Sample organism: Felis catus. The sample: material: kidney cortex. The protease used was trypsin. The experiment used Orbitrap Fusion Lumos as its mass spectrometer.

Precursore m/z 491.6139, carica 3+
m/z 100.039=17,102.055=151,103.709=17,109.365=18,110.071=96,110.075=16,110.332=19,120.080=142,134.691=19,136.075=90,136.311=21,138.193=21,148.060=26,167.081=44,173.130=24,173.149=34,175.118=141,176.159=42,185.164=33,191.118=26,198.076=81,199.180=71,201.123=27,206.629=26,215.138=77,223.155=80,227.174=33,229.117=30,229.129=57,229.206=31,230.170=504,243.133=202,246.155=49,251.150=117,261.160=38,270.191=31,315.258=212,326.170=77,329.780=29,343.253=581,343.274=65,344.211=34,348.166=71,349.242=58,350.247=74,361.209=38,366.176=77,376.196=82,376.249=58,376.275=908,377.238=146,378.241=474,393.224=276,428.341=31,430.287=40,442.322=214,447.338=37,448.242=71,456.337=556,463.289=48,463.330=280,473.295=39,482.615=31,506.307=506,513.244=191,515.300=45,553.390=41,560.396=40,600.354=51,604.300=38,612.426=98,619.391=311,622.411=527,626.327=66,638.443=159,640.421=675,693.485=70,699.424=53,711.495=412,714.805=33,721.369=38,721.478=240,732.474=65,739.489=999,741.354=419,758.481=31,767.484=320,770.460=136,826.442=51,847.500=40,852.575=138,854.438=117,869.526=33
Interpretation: HLDFLDILLFAR, probability 99%
Formula: C71H109N17O17
Monoisotopic mass: 1471.8187 Da
Error: +0.8 ppm
Matched intensity: 23%
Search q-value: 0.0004
Protein match: Cytochrome P450 family 4 subfamily A member 11 (CYP4A11, A0ABI7ZPL5)
Protein positions: 288-299
Species: Felis catus
Observed mass: 1471.820 Da
Residues the ladder does not order: H1-L2
Assigned peaks:
110.071	imm. H
120.080	imm. F
175.118	y(1)
223.155	a(2)
229.129	y(2)-NH3
246.155	y(2)
251.150	b(2)
348.166	b(3)-H2O
366.176	b(3)
376.196	y(3)-NH3
393.224	y(3)
506.307	y(4)
513.244	b(4)
619.391	y(5)
626.327	b(5)
732.474	y(6)
741.354	b(6)
826.442	a(7)
847.500	y(7)
854.438	b(7)